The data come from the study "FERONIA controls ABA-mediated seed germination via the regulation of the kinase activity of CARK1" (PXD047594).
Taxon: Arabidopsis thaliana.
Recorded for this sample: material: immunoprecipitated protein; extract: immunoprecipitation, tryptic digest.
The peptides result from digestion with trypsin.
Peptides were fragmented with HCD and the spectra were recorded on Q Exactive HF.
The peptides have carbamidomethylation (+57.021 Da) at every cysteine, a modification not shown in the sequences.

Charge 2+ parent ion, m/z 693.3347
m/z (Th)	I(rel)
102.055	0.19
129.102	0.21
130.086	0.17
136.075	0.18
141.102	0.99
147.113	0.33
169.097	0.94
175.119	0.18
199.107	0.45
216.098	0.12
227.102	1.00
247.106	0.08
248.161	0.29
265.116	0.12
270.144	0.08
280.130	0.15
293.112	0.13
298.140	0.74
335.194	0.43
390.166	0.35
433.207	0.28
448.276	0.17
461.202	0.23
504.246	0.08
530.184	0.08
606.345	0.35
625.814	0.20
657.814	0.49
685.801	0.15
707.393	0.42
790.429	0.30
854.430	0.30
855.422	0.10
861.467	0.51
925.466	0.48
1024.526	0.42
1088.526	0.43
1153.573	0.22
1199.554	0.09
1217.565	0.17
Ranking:
1. APEYAM[+15.9949]TGTLSTK (99%)
PTMs: oxidation on M6; Chemical formula: C59H96N14O22S; Protein match: Receptor-like cytoplasmic kinase 1 (CARK1, Q9LUT0); Taxon: Arabidopsis thaliana; Observed mass: 1384.655 Da; Order taken from the database: G8-T9
Assignments: 147.113 = y1, 248.161 = y2, 335.194 = y3, 448.276 = y4, 606.345 = y6, 707.393 = y7, 854.430 = y8, 925.466 = y9, 1088.526 = y10, 1217.565 = y11, 657.814 = y12++, 169.097 = b2, 298.140 = b3, 461.202 = b4, 129.102 = y1-H2O, 130.086 = y1-NH3, 790.429 = y8-CH4SO, 861.467 = y9-CH4SO, 1024.526 = y10-CH4SO, 1153.573 = y11-CH4SO, 1199.554 = y11-H2O, 625.814 = y12-CH4SO++, 280.130 = b3-H2O, 141.102 = a2, 270.144 = a3, 433.207 = a4, 199.107 = int(PE-CO), 227.102 = int(PE), 265.116 = int(EY-CO), 293.112 = int(EY), 390.166 = int(PEY), 102.055 = imm. E, 136.075 = imm. Y